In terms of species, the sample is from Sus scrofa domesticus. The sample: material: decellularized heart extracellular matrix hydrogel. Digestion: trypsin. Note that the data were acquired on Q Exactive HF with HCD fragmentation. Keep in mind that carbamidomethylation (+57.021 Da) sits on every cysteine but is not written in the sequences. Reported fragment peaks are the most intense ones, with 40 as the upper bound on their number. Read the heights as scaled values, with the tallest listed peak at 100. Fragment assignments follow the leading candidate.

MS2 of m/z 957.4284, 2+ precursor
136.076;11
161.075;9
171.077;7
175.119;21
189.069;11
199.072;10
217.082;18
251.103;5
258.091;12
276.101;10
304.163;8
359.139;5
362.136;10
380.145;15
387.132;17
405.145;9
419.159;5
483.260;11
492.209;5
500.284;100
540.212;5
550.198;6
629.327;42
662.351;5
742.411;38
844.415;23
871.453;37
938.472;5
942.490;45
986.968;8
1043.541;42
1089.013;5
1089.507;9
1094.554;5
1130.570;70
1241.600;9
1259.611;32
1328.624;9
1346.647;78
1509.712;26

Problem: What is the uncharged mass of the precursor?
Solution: Mass (neutral) 1912.842 Da, computed as (m/z − 1.00728) × 2.

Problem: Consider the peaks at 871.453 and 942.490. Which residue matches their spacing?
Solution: Observed difference: 71.037. Matching residue: alanine (A). Residue mass: 71.037.

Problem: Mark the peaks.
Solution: y1 +R (175.119); y2 +E (304.163); y4 +PV (500.284); y5 +E (629.327); y6 +I (742.411); y7 +E (871.453); y8 +A (942.490); y9 +T (1043.541); y10 +S (1130.570); y11 +E (1259.611); y12 +S (1346.647); y13 +Y (1509.712); b2 +GM (189.069); b3 +S (276.101); b4 +E (405.145); y4-NH3 (483.260); y11-H2O (1241.600); y12-H2O (1328.624); b3-H2O (258.091); b4-H2O (387.132); b5-H2O (550.198); a2 (161.075); internal-SE-H2O (199.072); internal-SE (217.082); internal-YS (251.103); internal-SEY-H2O (362.136); internal-SEY (380.145); Y immonium (136.076)

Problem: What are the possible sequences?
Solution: GMSEYSESTAEIEPVER
Confidence: 99%

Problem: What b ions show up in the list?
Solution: b2, b3 and b4.